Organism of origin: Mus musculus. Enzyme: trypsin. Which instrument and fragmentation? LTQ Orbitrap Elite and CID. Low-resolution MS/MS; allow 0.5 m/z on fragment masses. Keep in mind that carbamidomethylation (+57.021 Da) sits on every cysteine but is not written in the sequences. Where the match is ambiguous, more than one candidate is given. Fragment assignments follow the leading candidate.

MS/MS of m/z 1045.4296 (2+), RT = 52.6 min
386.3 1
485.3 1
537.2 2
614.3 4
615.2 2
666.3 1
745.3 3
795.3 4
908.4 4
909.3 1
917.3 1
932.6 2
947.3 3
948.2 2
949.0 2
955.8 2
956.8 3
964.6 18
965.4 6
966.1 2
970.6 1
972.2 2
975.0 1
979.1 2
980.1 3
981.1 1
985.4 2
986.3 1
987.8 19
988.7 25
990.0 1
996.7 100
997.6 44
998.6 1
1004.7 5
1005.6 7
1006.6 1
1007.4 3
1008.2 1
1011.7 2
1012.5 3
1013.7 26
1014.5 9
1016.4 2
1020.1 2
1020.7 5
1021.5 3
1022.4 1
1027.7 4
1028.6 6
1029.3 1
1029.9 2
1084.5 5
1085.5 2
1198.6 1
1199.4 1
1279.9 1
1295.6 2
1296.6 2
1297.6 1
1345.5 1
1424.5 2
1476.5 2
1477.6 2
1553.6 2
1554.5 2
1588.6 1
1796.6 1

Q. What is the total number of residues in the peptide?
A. It has 17 residues.

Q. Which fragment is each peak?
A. y4 537.2, b5 614.3, b5 13C 615.2, y5 666.3, b6 745.3, y6 795.3, y7 908.4, y7 13C 909.3, b9-H3PO4 985.4, b9-H3PO4 13C 986.3, y16 2+ 988.7, p-H3PO4 2+ 996.7, y8 1007.4, y8 13C 1008.2, b10-H3PO4 1084.5, b10-H3PO4 13C 1085.5, b11 1295.6, b11 13C 1296.6, b13 1553.6, b13 13C 1554.5

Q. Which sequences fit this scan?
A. NRDVEMGNS(ph)VIEENEM(ox)K (99%)

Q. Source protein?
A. Excitatory amino acid transporter 1 (Slc1a3, P56564), residues 504 to 520.

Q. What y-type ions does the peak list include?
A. y4, y5, y6, y7, y8 and y16.

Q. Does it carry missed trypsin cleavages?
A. 1 in total, after R2.

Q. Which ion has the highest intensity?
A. It is p-H3PO4 2+ at m/z 996.7: the whole peptide after loss of phosphoric acid.